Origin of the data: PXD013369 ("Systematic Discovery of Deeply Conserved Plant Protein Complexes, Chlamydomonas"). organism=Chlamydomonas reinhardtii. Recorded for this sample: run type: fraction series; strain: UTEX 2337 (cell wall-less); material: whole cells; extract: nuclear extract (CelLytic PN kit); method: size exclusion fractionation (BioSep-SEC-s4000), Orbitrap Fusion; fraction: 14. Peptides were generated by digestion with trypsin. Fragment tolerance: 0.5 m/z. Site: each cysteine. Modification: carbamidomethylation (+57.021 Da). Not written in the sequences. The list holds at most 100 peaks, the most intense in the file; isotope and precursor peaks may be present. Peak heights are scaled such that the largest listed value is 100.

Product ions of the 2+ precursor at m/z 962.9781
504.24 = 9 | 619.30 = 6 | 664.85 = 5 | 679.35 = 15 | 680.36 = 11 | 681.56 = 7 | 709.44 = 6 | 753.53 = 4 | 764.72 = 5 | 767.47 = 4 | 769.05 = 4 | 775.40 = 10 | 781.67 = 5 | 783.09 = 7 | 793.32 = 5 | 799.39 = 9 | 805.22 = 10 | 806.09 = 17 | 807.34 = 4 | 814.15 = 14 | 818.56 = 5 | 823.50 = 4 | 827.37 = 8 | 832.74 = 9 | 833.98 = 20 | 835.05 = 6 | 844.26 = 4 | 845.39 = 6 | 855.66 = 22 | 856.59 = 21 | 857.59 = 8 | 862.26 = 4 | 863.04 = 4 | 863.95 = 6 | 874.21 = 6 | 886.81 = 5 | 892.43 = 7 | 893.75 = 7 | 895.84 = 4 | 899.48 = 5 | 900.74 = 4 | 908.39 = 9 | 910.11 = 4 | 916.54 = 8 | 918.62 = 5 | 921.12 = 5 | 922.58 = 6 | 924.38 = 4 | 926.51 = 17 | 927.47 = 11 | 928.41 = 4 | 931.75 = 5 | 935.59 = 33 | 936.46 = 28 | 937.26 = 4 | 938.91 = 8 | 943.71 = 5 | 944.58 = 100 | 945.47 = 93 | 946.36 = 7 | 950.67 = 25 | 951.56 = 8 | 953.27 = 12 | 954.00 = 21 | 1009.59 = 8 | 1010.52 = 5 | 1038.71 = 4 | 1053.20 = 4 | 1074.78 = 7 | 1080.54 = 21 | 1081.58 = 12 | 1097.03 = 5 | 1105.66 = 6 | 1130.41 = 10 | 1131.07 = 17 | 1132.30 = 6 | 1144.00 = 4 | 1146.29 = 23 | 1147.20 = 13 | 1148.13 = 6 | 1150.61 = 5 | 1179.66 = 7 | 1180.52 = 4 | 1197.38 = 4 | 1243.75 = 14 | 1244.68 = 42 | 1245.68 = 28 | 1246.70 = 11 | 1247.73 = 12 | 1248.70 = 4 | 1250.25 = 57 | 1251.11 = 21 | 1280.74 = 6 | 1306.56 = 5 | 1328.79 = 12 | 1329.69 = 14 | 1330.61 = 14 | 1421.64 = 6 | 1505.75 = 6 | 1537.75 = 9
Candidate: TCTGPQTVASFGVDPIFK (strong, 90%)
PTMs: only the fixed ones | Elemental formula: C86H133N21O27S | Precursor error: +0.8 ppm | Bonds covered: 10 of 17
Fragment assignments: 954.00 -> p-18^2, 1080.54 -> y10, 1081.58 -> y10 iso1, 775.40 -> y7, 504.24 -> y4, 832.74 -> y16^2, 827.37 -> b8-18, 1009.59 -> y9, 916.54 -> b9, 1179.66 -> y11, 1280.74 -> y12, 845.39 -> b8, 619.30 -> y5, 1421.64 -> b14, 1505.75 -> y14, 922.58 -> y8, 1150.61 -> b11, 1010.52 -> y9 iso1, 1306.56 -> b13, 899.48 -> b9-17, 1180.52 -> y11 iso1